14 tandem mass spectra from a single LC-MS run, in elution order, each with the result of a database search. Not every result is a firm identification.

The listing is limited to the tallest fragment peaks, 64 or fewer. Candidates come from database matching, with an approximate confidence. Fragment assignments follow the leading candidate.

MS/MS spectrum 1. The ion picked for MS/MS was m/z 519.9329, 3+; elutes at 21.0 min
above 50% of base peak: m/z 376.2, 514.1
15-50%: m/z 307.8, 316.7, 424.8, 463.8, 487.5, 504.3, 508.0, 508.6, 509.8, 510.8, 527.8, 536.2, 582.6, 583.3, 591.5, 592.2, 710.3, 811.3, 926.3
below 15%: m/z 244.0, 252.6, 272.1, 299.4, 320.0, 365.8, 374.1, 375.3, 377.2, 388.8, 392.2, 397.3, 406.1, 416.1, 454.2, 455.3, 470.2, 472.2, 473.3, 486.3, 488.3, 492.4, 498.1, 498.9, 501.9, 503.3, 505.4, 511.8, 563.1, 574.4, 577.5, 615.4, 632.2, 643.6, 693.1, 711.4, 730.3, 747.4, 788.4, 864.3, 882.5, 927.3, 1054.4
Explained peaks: 376.2 y1 +K[TMT6plex]; 504.3 y2 +Q; 252.6 y2++; 632.2 y3 +Q; 316.7 y3++; 747.4 y4 +D; 374.1 y4++; 424.8 y5++ +T; 498.1 y6++ +F; 320.0 b2 +YR; 563.1 b4 +DQ; 710.3 b5 +F; 811.3 b6 +T; 406.1 b6++; 926.3 b7 +D; 463.8 b7++; 1054.4 b8 +Q; 527.8 b8++; 591.5 b9++ +Q; 486.3 y2-H2O; 730.3 y4-NH3; 397.3 b6-H2O++; 514.1 precursor-H2O+++; 377.2 y1 13C; 505.4 y2 13C; 711.4 b5 13C; 927.3 b7 13C
Peptide call: YRDQFTDQQK[TMT6plex], probability 0.99

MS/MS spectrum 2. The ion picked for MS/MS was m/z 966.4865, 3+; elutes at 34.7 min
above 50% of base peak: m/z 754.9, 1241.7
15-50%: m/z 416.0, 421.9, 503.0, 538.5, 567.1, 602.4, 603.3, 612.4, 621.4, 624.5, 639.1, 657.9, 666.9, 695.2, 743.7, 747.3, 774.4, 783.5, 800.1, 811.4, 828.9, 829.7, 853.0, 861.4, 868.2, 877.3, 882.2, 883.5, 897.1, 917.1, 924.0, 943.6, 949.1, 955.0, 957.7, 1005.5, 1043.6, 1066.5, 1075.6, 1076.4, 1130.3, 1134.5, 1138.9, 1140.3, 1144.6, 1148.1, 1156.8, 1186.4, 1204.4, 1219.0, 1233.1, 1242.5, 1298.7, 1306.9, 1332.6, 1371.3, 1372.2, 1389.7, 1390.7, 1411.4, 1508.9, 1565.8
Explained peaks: 603.3 y4; 747.3 y6 +GS; 861.4 y7 +N; 1144.6 y10 +P[Oxidation]GI; 1241.7 y11 +P; 621.4 y11++; 1298.7 y12 +G; 1508.9 y14 +PP[Oxidation]; 754.9 y14++; 1565.8 y15 +G; 783.5 y15++; 1156.8 y23++; 416.0 b2 +[TMT6plex]-GE; 811.4 b6; 868.2 b7 +G; 1005.5 b8 +H; 1076.4 b9 +A; 567.1 b10++ +G; 1332.6 b12 +AQ; 666.9 b12++; 1389.7 b13 +G; 695.2 b13++; 743.7 b14++ +P; 828.9 b16++ +P[Oxidation]G; 877.3 b17++ +P; 1186.4 b11-H2O; 1204.4 b24++ or b11; 1242.5 y11 13C; 1390.7 b13 13C
Peptide call: [TMT6plex]-GEP[Oxidation]GPQGHAGAQGPP[Oxidation]GPP[Oxidation]GINGSP[Oxidation]GGK[TMT6plex], probability 0.70; something unlisted, probability 0.30

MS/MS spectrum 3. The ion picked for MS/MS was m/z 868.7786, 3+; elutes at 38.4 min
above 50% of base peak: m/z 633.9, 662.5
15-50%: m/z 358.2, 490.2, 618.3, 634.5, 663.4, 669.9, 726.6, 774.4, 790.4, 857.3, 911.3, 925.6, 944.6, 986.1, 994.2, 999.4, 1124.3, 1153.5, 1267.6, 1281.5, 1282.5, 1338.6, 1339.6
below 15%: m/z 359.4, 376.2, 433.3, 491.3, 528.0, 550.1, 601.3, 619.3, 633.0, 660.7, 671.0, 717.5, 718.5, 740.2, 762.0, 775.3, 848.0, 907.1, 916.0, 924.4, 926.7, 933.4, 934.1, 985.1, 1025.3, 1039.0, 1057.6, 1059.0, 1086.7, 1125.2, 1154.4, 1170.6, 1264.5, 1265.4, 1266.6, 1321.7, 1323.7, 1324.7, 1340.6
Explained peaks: 376.2 y1 +K[TMT6plex]; 433.3 y2 +G; 490.2 y3 +G; 618.3 y4 +Q; 717.5 y5 +V; 774.4 y6 +G; 1266.6 y11; 633.9 y11++; 1323.7 y12 +G; 662.5 y12++; 726.6 y13++ +Q; 762.0 y14++ +A; 790.4 y15++ +G; 933.4 y18++ +GNN; 1039.0 y20++ +PD; 1124.3 y22++ +P[Oxidation]G; 358.2 b2 +[TMT6plex]-GA; 911.3 b8; 1153.5 b11 +NGA; 1281.5 b12 +Q; 1338.6 b13 +G; 669.9 b13++; 916.0 b18++; 944.6 b19++ +G; 994.2 b20++ +V; 1086.7 b22++ +QG; 601.3 y4-NH3; 907.1 b18-H2O++; 985.1 b20-H2O++; 491.3 y3 13C; 619.3 y4 13C; 1154.4 b11 13C; 1282.5 b12 13C; 1324.7 y12 13C; 1339.6 b13 13C
Peptide call: [TMT6plex]-GAP[Oxidation]GPDGNNGAQGPP[Oxidation]GPQGVQGGK[TMT6plex], probability 0.70; something unlisted, probability 0.30

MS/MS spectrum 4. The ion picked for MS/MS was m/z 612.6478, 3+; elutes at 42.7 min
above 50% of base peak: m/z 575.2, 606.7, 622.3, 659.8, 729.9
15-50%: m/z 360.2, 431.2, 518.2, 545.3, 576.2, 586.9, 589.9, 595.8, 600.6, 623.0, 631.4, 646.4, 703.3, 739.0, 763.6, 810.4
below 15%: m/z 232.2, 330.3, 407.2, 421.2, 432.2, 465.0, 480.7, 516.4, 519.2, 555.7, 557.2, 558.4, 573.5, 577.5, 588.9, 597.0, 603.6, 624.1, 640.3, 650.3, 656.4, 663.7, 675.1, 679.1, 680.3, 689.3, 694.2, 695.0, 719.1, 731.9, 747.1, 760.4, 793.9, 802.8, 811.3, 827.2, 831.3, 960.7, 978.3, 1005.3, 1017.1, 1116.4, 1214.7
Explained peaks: 232.2 y2 +GR; 360.2 y3 +Q; 431.2 y4 +A; 518.2 y5 +S; 575.2 y6 +G; 646.4 y7 +A; 747.1 y8 +T; 1005.3 y10 +EE; 480.7 b8++; 545.3 b9++ +E; 595.8 b10++ +T; 631.4 b11++ +A; 659.8 b12++ +G; 703.3 b13++ +S; 739.0 b14++ +A; 802.8 b15++ +Q; 557.2 y6-H2O; 586.9 b10-H2O++; 622.3 b11-H2O++; 729.9 b14-H2O++; 793.9 b15-H2O++; 760.4 b6 or y16++; 831.3 b7 or b16++; 606.7 precursor-H2O+++; 432.2 y4 13C; 519.2 y5 13C; 576.2 y6 13C
Peptide call: [TMT6plex]-SLAASTAEETAGSAQGR, probability 0.99

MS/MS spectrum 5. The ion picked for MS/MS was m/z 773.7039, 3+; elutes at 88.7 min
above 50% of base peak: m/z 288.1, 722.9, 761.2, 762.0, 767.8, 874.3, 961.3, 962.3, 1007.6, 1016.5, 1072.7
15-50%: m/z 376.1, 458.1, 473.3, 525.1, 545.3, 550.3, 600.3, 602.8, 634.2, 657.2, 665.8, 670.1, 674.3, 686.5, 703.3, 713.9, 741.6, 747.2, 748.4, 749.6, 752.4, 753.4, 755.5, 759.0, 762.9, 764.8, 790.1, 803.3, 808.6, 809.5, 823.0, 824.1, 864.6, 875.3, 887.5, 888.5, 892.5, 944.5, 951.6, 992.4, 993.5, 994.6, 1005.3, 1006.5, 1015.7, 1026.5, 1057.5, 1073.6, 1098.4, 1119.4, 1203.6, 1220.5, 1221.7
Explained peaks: 288.1 y2 +IR; 674.3 y5 +EQE; 803.3 y6 +E; 874.3 y7 +A; 961.3 y8 +S; 1098.4 y9 +H; 600.3 y10++ +T; 657.2 y11++ +N; 713.9 y12++ +I; 761.2 b4; 1005.3 b6 +MI; 1119.4 b7 +N; 1220.5 b8 +T; 722.9 b10++ +HS; 823.0 b12++ +AE; 951.6 b14++ +EQ; 1015.7 b15++ +E; 1072.7 b16++ +I; 545.3 y4 or b2; 887.5 y15++ or b13++; 875.3 y7 13C
Peptide call: [TMT6plex]-EWSEMINTHSAEEQEIR isolated at M+1, probability 0.99

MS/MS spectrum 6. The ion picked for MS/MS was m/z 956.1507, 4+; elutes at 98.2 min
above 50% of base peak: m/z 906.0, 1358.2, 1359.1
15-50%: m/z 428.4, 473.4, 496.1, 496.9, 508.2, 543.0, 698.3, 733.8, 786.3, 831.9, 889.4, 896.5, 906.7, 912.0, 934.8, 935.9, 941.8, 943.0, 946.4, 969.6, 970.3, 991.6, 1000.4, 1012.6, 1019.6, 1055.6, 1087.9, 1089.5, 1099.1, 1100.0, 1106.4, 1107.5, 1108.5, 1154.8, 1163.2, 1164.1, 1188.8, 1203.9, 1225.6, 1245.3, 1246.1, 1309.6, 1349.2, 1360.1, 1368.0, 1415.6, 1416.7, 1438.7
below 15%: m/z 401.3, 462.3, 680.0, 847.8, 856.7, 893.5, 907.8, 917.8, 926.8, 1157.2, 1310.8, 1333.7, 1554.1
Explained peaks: 698.3 y5; 991.6 y8 +PPV; 733.8 y12++; 831.9 y14++ +PV; 889.4 y15++ +D; 969.6 y16++ +C[Carbamidomethyl]; 1099.1 y18++ +C[Carbamidomethyl]V; 1245.3 y20++ +YE; 1309.6 y21++ +E; 1358.2 y22++ +P; 906.0 y22+++; 1012.6 y24+++ +C[Carbamidomethyl]C[Carbamidomethyl]; 786.3 b5; 946.4 b6 +C[Carbamidomethyl]; 1106.4 b7 +C[Carbamidomethyl]; 1415.6 b21++; 1107.5 b7 13C
Peptide call: [TMT6plex]-QNADQC[Carbamidomethyl]C[Carbamidomethyl]PEYEC[Carbamidomethyl]VC[Carbamidomethyl]DPVSC[Carbamidomethyl]DLPPVPHC[Carbamidomethyl]ER isolated at M+1, probability 0.99

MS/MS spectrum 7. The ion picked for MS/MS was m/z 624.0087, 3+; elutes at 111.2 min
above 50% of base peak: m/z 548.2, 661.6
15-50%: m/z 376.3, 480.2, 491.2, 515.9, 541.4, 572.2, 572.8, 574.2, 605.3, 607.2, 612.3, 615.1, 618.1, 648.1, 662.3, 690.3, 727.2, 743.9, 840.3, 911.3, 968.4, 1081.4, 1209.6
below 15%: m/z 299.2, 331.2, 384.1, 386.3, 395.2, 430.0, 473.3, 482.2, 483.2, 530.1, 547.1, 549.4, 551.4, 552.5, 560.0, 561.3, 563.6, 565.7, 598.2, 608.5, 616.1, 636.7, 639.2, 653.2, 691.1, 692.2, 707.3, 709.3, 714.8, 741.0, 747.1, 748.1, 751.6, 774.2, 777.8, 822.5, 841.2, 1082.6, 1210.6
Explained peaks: 376.3 y1 +K[TMT6plex]; 491.2 y2 +D; 548.2 y3 +G; 331.2 y4++ +I; 395.2 y5++ +Q; 480.2 y7++ +GL; 515.9 y8++ +A; 572.2 y9++ +I; 636.7 y10++ +E; 777.8 y14++; 598.2 b7; 727.2 b8 +E; 840.3 b9 +I; 911.3 b10 +A; 968.4 b11 +G; 1081.4 b12 +L; 541.4 b12++; 1209.6 b13 +Q; 605.3 b13++; 661.6 b14++ +I; 690.3 b15++ +G; 748.1 b16++ +D; 709.3 b8-H2O; 618.1 precursor-H2O+++; 549.4 y3 13C; 841.2 b9 13C; 1082.6 b12 13C; 1210.6 b13 13C
Peptide call: VSEGGPAEIAGLQIGDK[TMT6plex], probability 0.99

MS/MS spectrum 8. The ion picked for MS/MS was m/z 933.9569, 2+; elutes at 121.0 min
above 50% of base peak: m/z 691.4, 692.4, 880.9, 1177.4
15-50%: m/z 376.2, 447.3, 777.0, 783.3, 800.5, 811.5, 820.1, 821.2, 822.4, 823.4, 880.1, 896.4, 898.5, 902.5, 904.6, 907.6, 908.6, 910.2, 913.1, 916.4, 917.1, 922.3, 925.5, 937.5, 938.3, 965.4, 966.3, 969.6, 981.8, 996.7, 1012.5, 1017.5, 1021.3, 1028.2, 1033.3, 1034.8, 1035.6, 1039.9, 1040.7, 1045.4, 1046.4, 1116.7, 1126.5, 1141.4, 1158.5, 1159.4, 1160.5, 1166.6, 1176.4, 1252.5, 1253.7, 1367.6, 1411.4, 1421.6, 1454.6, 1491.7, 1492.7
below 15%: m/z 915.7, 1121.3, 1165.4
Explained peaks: 376.2 y1 +K[TMT6plex]; 447.3 y2 +A; 691.4 y4 +PF; 822.4 y5 +M; 937.5 y6 +D; 1165.4 y8 +DL; 1252.5 y9 +S; 820.1 y13++; 1045.4 b10; 1176.4 b11 +M; 1491.7 b14 +PFA; 1158.5 b11-H2O; 1159.4 b11-NH3; 692.4 y4 13C
Peptide call: DLGQSNSDLDMPFAK[TMT6plex], probability 0.99

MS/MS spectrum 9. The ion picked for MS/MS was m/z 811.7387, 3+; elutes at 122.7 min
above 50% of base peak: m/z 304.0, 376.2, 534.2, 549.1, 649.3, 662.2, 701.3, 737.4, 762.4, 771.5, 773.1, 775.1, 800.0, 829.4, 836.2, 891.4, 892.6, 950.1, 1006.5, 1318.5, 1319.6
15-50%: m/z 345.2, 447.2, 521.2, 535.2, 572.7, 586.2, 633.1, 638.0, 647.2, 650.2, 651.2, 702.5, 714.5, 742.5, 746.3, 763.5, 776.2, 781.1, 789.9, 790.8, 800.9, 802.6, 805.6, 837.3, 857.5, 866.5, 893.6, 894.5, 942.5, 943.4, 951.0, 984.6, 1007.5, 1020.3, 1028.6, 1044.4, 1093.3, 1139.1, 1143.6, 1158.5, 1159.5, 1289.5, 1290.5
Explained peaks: 376.2 y1 +K[TMT6plex]; 447.2 y2 +A; 534.2 y3 +S; 649.3 y4 +D; 762.4 y5 +L; 891.4 y6 +E; 1006.5 y7 +D; 1143.6 y8 +H; 638.0 y9++ +M; 746.3 y11++ +SE; 802.6 y12++ +L; 866.5 y13++ +Q; 1044.4 y16++ +LQD; 345.2 b1 +[TMT6plex]-D; 586.2 b3 +LQ; 701.3 b4 +D; 829.4 b5 +Q; 942.5 b6 +L; 1158.5 b8 +SE; 1289.5 b9 +M; 771.5 b11++ +HD; 892.6 b13++ +EL; 950.1 b14++ +D; 1028.6 b16++ +SA; 805.6 precursor-H2O+++; 535.2 y3 13C; 650.2 y4 13C; 763.5 y5 13C; 1007.5 y7 13C; 1290.5 b9 13C
Peptide call: [TMT6plex]-DLQDQLSEMHDELDSAK[TMT6plex] isolated at M+1, probability 0.99

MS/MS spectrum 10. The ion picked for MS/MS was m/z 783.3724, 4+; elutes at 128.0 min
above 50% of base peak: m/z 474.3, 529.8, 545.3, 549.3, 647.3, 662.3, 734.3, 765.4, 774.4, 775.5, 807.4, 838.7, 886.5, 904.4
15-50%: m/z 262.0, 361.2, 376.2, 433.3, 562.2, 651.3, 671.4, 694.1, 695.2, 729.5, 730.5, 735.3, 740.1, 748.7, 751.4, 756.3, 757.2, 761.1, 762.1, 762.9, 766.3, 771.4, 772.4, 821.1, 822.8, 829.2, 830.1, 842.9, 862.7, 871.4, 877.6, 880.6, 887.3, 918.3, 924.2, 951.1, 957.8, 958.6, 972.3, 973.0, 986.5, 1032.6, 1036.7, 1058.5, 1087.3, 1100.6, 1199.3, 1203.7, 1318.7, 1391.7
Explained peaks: 262.0 y2 +SR; 361.2 y3 +V; 474.3 y4 +L; 545.3 y5 +A; 765.4 y7 +GY; 807.4 y15++; 871.4 y16++ +E; 972.3 y18++ +DS; 1199.3 y22++; 647.3 b4; 734.3 b5 +S; 1058.5 b8 +PQV; 735.3 b5 13C; 766.3 y7 13C
Peptide call: [TMT6plex]-GC[Carbamidomethyl]TVSPQVEDSEGTIQFDGEGYALVSR, probability 0.99

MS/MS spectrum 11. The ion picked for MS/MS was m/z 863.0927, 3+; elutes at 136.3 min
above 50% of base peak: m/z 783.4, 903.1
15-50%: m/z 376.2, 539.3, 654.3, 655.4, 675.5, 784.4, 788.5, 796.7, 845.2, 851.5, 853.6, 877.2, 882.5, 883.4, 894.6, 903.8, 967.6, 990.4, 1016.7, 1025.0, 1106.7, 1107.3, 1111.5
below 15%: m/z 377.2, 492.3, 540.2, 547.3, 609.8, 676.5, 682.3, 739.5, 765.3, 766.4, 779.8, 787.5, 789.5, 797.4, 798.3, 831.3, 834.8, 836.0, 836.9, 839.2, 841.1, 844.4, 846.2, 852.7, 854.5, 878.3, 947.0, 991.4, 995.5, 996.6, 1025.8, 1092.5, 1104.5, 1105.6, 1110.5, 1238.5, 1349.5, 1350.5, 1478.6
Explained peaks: 376.2 y1 +K[TMT6plex]; 539.3 y2 +Y; 654.3 y3 +D; 783.4 y4 +E; 882.5 y5 +V; 995.5 y6 +L; 1110.5 y7 +D; 1238.5 y8 +Q; 547.3 b3 +[TMT6plex]-TSQ[Deamidated]; 877.2 b6 +NSE; 990.4 b7 +L; 1104.5 b8 +N; 609.8 b9++ +N; 1349.5 b10 +M; 675.5 b10++; 739.5 b11++ +Q; 796.7 b12++ +D; 853.6 b13++ +L; 903.1 b14++ +V; 967.6 b15++ +E; 1025.0 b16++ +D; 1106.7 b17++ +Y; 765.3 y4-H2O; 1092.5 y7-H2O; 844.4 b13-H2O++; 377.2 y1 13C; 540.2 y2 13C; 784.4 y4 13C; 883.4 y5 13C; 1105.6 b8 13C
Peptide call: [TMT6plex]-TSQ[Deamidated]NSELNNMQDLVEDYK[TMT6plex], probability 0.70; [TMT6plex]-TSQN[Deamidated]SELNNMQDLVEDYK[TMT6plex], probability 0.20
Too few site-determining ions to place the modification firmly.

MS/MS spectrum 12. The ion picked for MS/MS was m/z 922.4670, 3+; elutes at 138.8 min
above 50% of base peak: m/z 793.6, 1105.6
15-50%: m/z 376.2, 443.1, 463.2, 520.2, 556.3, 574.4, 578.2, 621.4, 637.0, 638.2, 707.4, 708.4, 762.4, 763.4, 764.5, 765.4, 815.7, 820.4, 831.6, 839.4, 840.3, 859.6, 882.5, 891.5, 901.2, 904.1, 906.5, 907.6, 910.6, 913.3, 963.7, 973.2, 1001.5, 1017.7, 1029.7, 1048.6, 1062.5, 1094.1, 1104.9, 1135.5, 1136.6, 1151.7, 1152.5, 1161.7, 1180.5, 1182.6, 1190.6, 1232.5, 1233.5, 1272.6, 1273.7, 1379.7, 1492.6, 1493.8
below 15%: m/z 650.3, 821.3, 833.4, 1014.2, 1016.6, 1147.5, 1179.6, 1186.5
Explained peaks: 376.2 y1 +K[TMT6plex]; 463.2 y2 +S; 578.2 y3 +D; 707.4 y4 +E; 820.4 y5 +L; 1048.6 y7 +DL; 1135.5 y8 +S; 1272.6 y9 +H; 637.0 y9++; 831.6 y12++ +EFL; 1001.5 y15++ +PNE; 650.3 b3 +[TMT6plex]-EQY; 763.4 b4 +I; 1232.5 b8; 1379.7 b9 +F; 1492.6 b10 +L; 973.2 b14++; 1029.7 b15++ +L; 1094.1 b16++ +E; 1151.7 b17++ +D; 907.6 b13-H2O++; 708.4 y4 13C; 821.3 y5 13C; 1136.6 y8 13C; 1233.5 b8 13C; 1273.7 y9 13C; 1493.8 b10 13C
Peptide call: [TMT6plex]-EQYIPNEEFLHSDLLEDSK[TMT6plex] isolated at M+1, probability 0.50; [TMT6plex]-EQYIPN[Deamidated]EEFLHSDLLEDSK[TMT6plex], probability 0.25; [TMT6plex]-EQ[Deamidated]YIPNEEFLHSDLLEDSK[TMT6plex], probability 0.05; something unlisted, probability 0.20

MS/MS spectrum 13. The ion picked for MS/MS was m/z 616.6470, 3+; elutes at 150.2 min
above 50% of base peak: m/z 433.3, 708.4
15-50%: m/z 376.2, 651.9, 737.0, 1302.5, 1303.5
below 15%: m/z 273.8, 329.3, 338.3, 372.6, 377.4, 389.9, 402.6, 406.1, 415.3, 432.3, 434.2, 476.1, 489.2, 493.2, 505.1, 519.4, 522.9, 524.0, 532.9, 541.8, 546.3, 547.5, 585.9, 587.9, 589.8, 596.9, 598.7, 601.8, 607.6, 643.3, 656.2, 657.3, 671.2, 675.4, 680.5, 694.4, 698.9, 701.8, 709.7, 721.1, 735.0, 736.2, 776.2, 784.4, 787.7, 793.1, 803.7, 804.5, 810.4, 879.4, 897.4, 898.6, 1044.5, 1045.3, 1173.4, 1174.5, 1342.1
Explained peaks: 376.2 y1 +K[TMT6plex]; 433.3 y2 +G; 546.3 y3 +L; 675.4 y4 +E; 338.3 y4++; 532.9 y7++ +LFE; 596.9 y8++ +Q; 493.2 b4; 656.2 b5 +Y; 784.4 b6 +Q; 897.4 b7 +L; 1044.5 b8 +F; 1302.5 b10 +EE; 651.9 b10++; 708.4 b11++ +L; 737.0 b12++ +G; 415.3 y2-H2O; 879.4 b7-H2O; 476.1 y6++ or b4-NH3; 377.4 y1 13C; 434.2 y2 13C; 1045.3 b8 13C; 1303.5 b10 13C
Peptide call: FTDEYQLFEELGK[TMT6plex], probability 0.99

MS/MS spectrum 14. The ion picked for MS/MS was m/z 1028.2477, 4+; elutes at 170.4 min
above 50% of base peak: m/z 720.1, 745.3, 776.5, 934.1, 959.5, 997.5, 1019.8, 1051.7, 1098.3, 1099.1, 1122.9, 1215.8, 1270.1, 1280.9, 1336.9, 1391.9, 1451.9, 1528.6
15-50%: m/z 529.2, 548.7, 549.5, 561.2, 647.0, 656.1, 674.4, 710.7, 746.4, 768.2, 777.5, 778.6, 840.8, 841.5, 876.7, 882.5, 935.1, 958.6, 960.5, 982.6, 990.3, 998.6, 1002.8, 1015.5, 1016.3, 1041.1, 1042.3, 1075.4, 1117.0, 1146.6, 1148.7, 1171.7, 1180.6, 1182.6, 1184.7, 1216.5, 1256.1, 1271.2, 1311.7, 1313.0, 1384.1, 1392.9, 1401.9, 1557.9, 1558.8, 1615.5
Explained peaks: 561.2 y5; 674.4 y6 +L; 745.3 y7 +A; 882.5 y8 +H; 997.5 y9 +N[Deamidated]; 1182.6 y11 +NA; 1015.5 y18++; 1215.8 y22++; 1336.9 y24++ +LE; 529.2 b3 +[TMT6plex]-EIG; 959.5 b7; 720.1 b11++; 776.5 b12++ +L; 876.7 b14++ +EA; 1041.1 b17++ +DLT; 934.1 b15++ or y25+++; 1122.9 y20++ or b28+++; 960.5 b7 13C; 998.6 y9 13C
Peptide call: [TMT6plex]-EIGEATEHLTQLEADLTDVQDENFNAN[Deamidated]HALSGLER, probability 0.75; [TMT6plex]-EIGEATEHLTQLEADLTDVQ[Deamidated]DENFNANHALSGLER, probability 0.10; [TMT6plex]-EIGEATEHLTQLEADLTDVQDENFN[Deamidated]ANHALSGLER, probability 0.05
Too few site-determining ions to place the modification firmly.

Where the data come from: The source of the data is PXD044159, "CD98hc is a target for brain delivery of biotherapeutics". The sample originates from Homo sapiens. Protease: trypsin. Mass spectrometer: Orbitrap Fusion. Fragmentation method: CID. Fragment masses are of low resolution, good to about 0.5 m/z.